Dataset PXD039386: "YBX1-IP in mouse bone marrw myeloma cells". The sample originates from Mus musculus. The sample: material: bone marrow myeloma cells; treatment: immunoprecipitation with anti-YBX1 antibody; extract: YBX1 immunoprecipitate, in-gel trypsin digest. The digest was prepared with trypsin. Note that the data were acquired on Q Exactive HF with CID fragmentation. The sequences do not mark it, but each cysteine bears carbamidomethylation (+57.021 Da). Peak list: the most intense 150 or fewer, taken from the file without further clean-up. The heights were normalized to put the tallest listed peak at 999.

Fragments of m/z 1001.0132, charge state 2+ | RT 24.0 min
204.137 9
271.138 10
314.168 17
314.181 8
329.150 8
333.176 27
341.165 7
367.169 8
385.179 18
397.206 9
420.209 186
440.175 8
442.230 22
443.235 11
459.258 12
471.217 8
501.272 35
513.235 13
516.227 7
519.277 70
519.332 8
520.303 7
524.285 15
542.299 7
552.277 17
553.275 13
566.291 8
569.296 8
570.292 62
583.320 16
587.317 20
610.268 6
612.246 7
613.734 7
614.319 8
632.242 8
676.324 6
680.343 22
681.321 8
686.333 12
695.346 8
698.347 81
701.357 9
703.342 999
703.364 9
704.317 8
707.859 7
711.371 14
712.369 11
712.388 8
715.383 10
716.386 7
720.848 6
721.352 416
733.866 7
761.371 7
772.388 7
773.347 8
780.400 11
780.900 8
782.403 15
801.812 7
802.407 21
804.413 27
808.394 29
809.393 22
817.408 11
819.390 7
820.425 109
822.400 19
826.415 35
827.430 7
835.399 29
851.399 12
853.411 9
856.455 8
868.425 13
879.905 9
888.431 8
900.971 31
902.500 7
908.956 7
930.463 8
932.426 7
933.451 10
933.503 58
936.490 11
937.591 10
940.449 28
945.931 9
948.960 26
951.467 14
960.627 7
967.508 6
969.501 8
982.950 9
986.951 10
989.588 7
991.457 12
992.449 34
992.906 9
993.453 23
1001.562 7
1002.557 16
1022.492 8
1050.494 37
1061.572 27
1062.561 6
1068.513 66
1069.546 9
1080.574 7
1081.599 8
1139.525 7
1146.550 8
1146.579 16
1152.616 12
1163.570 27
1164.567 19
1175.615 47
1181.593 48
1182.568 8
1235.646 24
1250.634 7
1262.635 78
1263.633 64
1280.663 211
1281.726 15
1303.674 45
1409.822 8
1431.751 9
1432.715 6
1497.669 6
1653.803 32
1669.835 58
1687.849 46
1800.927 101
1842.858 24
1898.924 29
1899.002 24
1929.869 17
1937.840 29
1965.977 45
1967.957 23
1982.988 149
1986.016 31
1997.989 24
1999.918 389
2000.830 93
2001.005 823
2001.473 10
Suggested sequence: EAIQQQQNQLVW[+15.9949]VSEGK (90%)
Calculated mass: 1999.9963 Da | Cleavages seen: 15 of 16 | Source protein: Tight junction protein 1 (Tjp1, P39447) | Species: Mus musculus
Annotation: 703.34: y6-H2O+, 2001.01: precursor+, 721.35: y6+, 1280.66: b11+, 420.21: y4+, 820.43: y7+, 1800.93: y15+, 698.35: b6+, 1262.64: b11-H2O+, 519.28: y5+, 1068.51: b9+, 1263.63: b11-H2O+ isotope, 570.29: b5+, 933.50: y8+, 1669.84: y14-H2O+, 1181.59: b10+, 1175.62: y10+, 1687.85: y14+, 1303.67: y11+, 1050.49: b9-H2O+, 501.27: y5-H2O+, 826.42: b7+, 900.97: y15++, 808.39: b7-H2O+, 940.45: b8+, 1163.57: b10-H2O+, 333.18: y3+, 1061.57: y9+, 680.34: b6-H2O+, 809.39: b7-H2O+ isotope, 442.23: b4+, 802.41: y7-H2O+, 1164.57: b10-H2O+ isotope, 314.17: b3+, 552.28: b5-H2O+, 443.24: b4+ isotope, 936.49: y16++, 780.40: y13++, 204.14: y2+, 1431.75: y12+, 704.32: y6-NH3+, 681.32: b6-NH3+, 780.90: y13++ isotope, 707.86: y12-NH3++, 542.30: a5+